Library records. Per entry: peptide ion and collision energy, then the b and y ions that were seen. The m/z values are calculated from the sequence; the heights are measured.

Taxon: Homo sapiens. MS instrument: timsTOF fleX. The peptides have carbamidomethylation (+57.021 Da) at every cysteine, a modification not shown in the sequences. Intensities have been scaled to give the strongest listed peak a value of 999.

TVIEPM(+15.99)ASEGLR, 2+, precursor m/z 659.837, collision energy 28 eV
201.123	999	b(2)
314.207	559	b(3)
345.224	495	y(3)
443.250	495	b(4)
632.336	669	y(6)
758.375	541	b(7)
779.372	358	y(7)
845.407	733	b(8)
876.424	715	y(8)
1005.467	92	y(9)
1118.551	422	y(10)

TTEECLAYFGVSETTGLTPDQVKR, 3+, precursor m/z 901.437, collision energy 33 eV
332.145	313	b(3)
461.188	449	b(4)
621.218	686	b(5)
716.376	830	y(13)^2
734.303	533	b(6)
742.421	449	y(6)
765.910	677	y(14)^2
794.420	508	y(15)^2
805.340	186	b(7)
867.955	999	y(16)^2
949.486	863	y(17)^2
968.403	161	b(8)
985.005	525	y(18)^2
1013.574	550	y(9)
1041.547	500	y(19)^2
1121.562	796	y(20)^2
1186.084	779	y(21)^2
1215.669	102	y(11)
1250.605	559	y(22)^2
1358.593	567	b(12)

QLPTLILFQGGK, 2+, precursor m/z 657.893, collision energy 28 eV
242.150	408	b(2)
536.283	598	y(5)
649.367	999	y(6)
666.419	525	b(6)
762.451	547	y(7)
779.503	372	b(7)
875.535	357	y(8)
926.571	168	b(8)
976.583	365	y(9)
1073.635	561	y(10)

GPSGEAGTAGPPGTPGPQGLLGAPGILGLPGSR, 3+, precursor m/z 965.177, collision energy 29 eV
416.225	999	y(4)
483.790	969	y(10)^2
529.309	929	y(5)
586.331	739	y(6)
657.284	609	b(8)
699.415	929	y(7)
728.321	649	b(9)
801.970	649	y(17)^2
879.007	449	y(19)^2
929.531	709	y(20)^2
966.573	439	y(10)
1037.610	200	y(11)
1055.094	759	y(23)^2
1083.605	529	y(24)^2
1137.517	280	b(14)